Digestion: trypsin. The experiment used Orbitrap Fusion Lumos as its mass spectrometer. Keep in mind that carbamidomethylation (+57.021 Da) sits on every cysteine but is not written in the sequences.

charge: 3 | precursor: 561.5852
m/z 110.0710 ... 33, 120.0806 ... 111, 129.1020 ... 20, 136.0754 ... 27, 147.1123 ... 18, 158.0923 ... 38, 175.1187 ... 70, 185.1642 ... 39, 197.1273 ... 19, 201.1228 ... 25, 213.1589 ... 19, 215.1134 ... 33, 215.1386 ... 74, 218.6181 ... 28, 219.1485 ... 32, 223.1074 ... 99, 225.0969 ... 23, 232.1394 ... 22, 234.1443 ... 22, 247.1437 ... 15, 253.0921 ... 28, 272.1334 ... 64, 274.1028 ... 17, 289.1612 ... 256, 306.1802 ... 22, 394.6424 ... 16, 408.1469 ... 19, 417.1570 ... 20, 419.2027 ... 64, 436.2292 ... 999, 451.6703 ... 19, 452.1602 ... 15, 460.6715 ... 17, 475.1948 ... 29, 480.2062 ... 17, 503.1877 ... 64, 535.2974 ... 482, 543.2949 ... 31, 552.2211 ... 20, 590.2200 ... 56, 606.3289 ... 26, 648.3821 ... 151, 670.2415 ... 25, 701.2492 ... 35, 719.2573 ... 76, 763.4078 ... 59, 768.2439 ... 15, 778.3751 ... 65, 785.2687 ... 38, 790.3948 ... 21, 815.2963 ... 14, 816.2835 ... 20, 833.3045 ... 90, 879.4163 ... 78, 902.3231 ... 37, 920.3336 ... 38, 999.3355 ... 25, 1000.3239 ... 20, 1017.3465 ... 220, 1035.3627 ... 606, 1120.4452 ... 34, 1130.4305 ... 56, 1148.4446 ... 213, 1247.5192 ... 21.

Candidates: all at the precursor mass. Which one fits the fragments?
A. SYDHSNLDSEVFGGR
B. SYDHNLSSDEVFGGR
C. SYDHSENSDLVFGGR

The answer is C, SYDHSENSDLVFGGR. Counting the matched b and y ions gives 10 for A, 9 for B and 18 for C.

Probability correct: 99%
Labelled peaks: 175.1187 (y1); 232.1394 (y2); 289.1612 (y3); 436.2292 (y4); 218.6181 (y4^2); 535.2974 (y5); 648.3821 (y6); 763.4078 (y7); 503.1877 (b4); 590.2200 (b5); 719.2573 (b6); 833.3045 (b7); 417.1570 (b7^2); 920.3336 (b8); 460.6715 (b8^2); 1035.3627 (b9); 1148.4446 (b10); 1247.5192 (b11); 158.0923 (y1-NH3); 215.1134 (y2-NH3); 272.1334 (y3-NH3); 419.2027 (y4-NH3); 701.2492 (b6-H2O); 815.2963 (b7-H2O); 816.2835 (b7-NH3); 408.1469 (b7-H2O^2); 902.3231 (b8-H2O); 451.6703 (b8-H2O^2); 452.1602 (b8-NH3^2); 1017.3465 (b9-H2O); 1130.4305 (b10-H2O); 223.1074 (a2); 475.1948 (a4); 1120.4452 (a10); 185.1642 (internal LV-CO); 213.1589 (internal LV); 219.1485 (internal VF-CO); 225.0969 (internal HS); 247.1437 (internal VF); 253.0921 (internal DH); 110.0710 (imm(H)); 120.0806 (imm(F)); 136.0754 (imm(Y))